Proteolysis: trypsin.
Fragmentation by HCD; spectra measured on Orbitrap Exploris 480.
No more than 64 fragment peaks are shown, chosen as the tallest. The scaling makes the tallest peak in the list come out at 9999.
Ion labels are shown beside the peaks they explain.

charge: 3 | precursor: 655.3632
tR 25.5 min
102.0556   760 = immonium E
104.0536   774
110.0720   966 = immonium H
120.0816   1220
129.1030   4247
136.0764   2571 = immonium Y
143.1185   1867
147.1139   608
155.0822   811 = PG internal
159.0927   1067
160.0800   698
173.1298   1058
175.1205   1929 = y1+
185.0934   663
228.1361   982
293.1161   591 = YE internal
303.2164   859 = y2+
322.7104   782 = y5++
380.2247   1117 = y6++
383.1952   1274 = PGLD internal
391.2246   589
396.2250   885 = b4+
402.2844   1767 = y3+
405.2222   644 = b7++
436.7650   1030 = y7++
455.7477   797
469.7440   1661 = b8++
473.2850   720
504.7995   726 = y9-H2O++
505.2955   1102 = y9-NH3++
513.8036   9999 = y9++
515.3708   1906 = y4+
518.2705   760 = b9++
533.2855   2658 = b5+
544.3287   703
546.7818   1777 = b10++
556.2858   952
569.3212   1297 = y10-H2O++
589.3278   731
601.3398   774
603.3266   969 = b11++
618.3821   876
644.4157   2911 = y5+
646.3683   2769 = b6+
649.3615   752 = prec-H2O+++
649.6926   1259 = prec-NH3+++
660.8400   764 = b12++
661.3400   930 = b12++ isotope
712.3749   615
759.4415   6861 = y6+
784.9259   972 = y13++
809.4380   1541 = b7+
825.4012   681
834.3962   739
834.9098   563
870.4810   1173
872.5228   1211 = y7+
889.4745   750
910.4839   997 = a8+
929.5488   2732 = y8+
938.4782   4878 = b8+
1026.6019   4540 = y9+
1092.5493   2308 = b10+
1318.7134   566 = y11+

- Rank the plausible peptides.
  {"[-17.0265]-QGKVHIYEPGLDELVKR": 0.99}

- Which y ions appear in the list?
  y1, y2, y3, y4, y5, y6, y7, y8, y9, y11 and y13.

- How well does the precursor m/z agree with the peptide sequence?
  Taking 655.3582 as the calculated m/z, the error equals +7.7 ppm.

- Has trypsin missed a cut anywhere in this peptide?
  The count is 2, after K3 and K16.

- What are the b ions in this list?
  b4, b5, b6, b7, b8, b9, b10, b11 and b12.